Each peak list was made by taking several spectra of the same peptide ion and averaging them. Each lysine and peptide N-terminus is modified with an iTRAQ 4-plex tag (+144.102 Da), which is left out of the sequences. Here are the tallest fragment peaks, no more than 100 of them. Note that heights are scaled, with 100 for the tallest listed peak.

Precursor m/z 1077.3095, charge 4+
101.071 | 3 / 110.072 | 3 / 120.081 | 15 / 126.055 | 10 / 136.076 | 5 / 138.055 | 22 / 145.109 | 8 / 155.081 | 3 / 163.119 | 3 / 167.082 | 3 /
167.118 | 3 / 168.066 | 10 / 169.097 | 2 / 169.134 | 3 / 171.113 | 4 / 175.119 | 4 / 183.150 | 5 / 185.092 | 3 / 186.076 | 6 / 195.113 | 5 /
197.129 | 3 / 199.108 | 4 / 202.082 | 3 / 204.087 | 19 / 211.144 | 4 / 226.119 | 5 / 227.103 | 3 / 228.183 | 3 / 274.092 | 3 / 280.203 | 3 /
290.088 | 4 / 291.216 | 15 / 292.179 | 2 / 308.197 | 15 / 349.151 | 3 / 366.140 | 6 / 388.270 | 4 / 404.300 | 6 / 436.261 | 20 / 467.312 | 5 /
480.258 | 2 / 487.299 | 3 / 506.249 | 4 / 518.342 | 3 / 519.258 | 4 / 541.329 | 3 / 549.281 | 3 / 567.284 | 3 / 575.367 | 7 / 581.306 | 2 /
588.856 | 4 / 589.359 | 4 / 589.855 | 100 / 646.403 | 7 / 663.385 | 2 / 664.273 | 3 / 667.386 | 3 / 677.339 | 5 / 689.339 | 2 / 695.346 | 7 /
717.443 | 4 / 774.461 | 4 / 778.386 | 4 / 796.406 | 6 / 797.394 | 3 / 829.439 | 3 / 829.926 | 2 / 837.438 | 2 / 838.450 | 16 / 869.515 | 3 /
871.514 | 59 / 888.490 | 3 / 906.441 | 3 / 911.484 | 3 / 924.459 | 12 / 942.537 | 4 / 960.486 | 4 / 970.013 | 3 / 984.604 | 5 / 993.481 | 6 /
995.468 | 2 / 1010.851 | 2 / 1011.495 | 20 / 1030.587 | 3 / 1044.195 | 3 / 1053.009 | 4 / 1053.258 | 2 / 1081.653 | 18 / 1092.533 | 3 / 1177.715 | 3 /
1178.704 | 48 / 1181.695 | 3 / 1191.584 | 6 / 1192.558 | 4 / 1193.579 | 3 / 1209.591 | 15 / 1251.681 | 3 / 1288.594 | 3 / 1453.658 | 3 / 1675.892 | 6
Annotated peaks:
  291.216 y(1) +K
  404.300 y(2) +L
  518.342 y(3) +N
  575.367 y(4) +G
  646.403 y(5) +A
  717.443 y(6) +A
  774.461 y(7) +G
  871.514 y(8) +P
  436.261 y(8)^2+
  984.604 y(9) +L
  1081.653 y(10) +P
  541.329 y(10)^2+
  1178.704 y(11) +P
  589.855 y(11)^2+
  663.385 y(12)^2+ +F
  292.179 b(1) +F
  480.258 b(3) +TS
  695.346 b(5) +SQ
  796.406 b(6) +T
  924.459 b(7) +Q
  1011.495 b(8) +S
  1209.591 b(10) +PT
  1675.892 b(13) +PPK
  838.450 b(13)^2+
  549.281 b(4)-H2O
  677.339 b(5)-H2O
  778.386 b(6)-H2O
  906.441 b(7)-H2O
  993.481 b(8)-H2O
  1191.584 b(10)-H2O
  1192.558 b(10)-NH3
  829.439 b(13)-H2O^2+
  155.081 internal PG
  167.082 internal SP-H2O
  167.118 internal PP-CO
  171.113 internal LG
  183.150 internal PL-CO
  185.092 internal SP
  195.113 internal PP
  199.108 internal PT
  202.082 internal SN
  211.144 internal PL
  226.119 internal PGA
  308.197 internal PPL
  349.151 internal SNF
  467.312 internal PPK
  101.071 imm Q
  120.081 imm F
  145.109 tag ion
  1193.579 b(10)-NH3 isotope
First choice: FTSSQTQSPTPPKPPS[+79.9663]PSFELGLSNFPPLPGAAGNLK, medium or FTSSQTQSPTPPKPPSPSFELGLS[+79.9663]NFPPLPGAAGNLK, very low or FTSSQTQSPTPPKPPSPS[+79.9663]FELGLSNFPPLPGAAGNLK, very low
Taxon: Mus musculus

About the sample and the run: Source species: Mus musculus. The fragments were produced by HCD.